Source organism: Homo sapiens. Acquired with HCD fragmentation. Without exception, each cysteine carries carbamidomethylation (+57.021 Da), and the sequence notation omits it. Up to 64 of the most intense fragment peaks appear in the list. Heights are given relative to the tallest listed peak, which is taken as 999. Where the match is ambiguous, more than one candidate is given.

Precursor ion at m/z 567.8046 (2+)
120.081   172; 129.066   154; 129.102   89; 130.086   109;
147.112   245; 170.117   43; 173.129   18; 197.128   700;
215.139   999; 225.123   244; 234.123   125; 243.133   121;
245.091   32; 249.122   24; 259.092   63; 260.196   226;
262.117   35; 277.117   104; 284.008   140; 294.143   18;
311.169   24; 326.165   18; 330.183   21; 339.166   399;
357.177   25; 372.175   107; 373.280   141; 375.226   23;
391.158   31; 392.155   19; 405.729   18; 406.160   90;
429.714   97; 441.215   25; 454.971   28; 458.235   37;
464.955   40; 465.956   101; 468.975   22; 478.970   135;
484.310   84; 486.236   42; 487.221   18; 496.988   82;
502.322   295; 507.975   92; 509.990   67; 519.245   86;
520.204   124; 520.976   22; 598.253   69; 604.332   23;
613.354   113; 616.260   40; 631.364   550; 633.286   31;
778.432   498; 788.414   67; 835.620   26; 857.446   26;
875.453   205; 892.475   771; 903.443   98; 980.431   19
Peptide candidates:
1. EINFEELLK 0.99
Modified residues: none
Precursor mass error: -1.9 ppm
Matched intensity: 73%
Species: Homo sapiens
Order taken from the database: E1-I2
Labelled peaks: 120.081 Imm-F | 129.102 y1-H2O | 130.086 y1-NH3 | 147.112 y1 | 215.139 a2 | 225.123 b2-H2O | 234.123 internal NF-CO | 243.133 b2 | 249.122 internal FE-CO | 259.092 internal EE | 260.196 y2 | 262.117 internal NF | 277.117 internal FE | 339.166 b3-H2O | 357.177 b3 | 372.175 internal EEL | 373.280 y3 | 391.158 internal NFE | 406.160 internal FEE | 484.310 y4-H2O | 486.236 b4-H2O | 487.221 b4-NH3 | 502.322 y4 | 519.245 internal FEEL | 520.204 internal NFEE | 613.354 y5-H2O | 616.260 b5-NH3 | 631.364 y5 | 633.286 b5 | 778.432 y6 | 875.453 y7-NH3 | 892.475 y7